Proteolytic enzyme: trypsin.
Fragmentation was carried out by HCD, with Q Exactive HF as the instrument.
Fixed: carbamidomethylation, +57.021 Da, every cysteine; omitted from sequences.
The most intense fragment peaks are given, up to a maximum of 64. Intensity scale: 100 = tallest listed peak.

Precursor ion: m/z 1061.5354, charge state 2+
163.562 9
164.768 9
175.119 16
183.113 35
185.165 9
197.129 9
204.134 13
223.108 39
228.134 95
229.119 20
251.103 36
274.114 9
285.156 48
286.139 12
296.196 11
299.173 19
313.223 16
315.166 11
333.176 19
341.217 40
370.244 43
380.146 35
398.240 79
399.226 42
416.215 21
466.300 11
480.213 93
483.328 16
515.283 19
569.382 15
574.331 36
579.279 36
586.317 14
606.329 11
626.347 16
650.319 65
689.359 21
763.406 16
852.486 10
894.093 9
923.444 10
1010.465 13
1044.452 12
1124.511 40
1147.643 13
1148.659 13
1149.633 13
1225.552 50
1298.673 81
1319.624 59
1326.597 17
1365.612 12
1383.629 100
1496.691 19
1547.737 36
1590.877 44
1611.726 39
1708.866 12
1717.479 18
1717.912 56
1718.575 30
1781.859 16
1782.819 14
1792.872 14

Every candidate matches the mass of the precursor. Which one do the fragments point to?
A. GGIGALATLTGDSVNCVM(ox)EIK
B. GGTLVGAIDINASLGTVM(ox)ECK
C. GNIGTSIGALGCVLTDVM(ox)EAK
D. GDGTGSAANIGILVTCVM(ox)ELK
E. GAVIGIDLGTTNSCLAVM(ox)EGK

E fits best.

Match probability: 0.99
What each peak is:
204.13 → y(2)
228.13 → b(3)
229.12 → int. ID
286.14 → int. GID
313.22 → a(4)
315.17 → y(3)-H2O
333.18 → y(3)
341.22 → b(4)
370.24 → a(5)
398.24 → b(5)
399.23 → int. IGID
416.22 → y(4)-CH4SO
480.21 → y(4)
515.28 → y(5)-CH4SO
579.28 → y(5)
586.32 → y(6)-CH4SO
626.35 → b(7)
650.32 → y(6)
763.41 → y(7)
923.44 → y(8)
1010.47 → y(9)
1124.51 → y(10)
1225.55 → y(11)
1319.62 → y(13)-CH4SO
1326.60 → y(12)
1365.61 → y(13)-H2O
1383.63 → y(13)
1496.69 → y(14)
1547.74 → y(15)-CH4SO
1611.73 → y(15)
1781.86 → y(17)